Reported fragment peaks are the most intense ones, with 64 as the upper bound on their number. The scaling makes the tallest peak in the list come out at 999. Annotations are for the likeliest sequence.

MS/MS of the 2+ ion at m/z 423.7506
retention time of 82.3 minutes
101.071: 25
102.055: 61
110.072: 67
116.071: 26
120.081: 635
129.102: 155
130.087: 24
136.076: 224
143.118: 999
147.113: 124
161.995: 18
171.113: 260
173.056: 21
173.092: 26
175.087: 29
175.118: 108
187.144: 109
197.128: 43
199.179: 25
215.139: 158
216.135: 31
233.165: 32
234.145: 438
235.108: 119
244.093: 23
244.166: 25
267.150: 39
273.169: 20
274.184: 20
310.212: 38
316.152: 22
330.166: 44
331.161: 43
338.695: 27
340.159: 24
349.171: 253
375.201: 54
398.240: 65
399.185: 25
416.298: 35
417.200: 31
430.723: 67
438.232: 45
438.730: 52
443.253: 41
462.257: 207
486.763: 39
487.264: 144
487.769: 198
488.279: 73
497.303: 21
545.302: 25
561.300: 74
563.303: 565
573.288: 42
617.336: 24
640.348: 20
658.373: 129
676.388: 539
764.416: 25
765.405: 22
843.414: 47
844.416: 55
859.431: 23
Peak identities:
* 129.102 = y1-H2O
* 130.087 = y1-NH3
* 143.118 = a2
* 147.113 = y1
* 171.113 = b2
* 187.144 = internal LT-CO
* 197.128 = internal LT-H2O
* 215.139 = internal LT
* 216.135 = y2-H2O
* 234.145 = y2
* 316.152 = internal LDS
* 330.166 = internal TLD
* 331.161 = y3-H2O
* 338.695 = y6++
* 349.171 = y3
* 417.200 = internal TLDS
* 443.253 = internal LTLD
* 462.257 = y4
* 563.303 = y5
* 658.373 = y6-H2O
* 676.388 = y6
First choice: GLLTLDSK, 99%
Bond coverage: 6 of 7; Precursor neutral mass: 845.487 Da; Order not fixed by the main ion series: G1-L2

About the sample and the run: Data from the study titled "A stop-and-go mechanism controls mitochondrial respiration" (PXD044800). The sample comes from Saccharomyces cerevisiae. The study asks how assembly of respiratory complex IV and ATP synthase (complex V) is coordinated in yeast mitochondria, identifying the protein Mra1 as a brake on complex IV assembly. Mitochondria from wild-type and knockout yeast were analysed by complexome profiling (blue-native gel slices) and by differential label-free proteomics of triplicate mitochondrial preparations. Sample conditions: material: mitochondria. Protease used: trypsin. Instrument for these spectra: Orbitrap Exploris 480.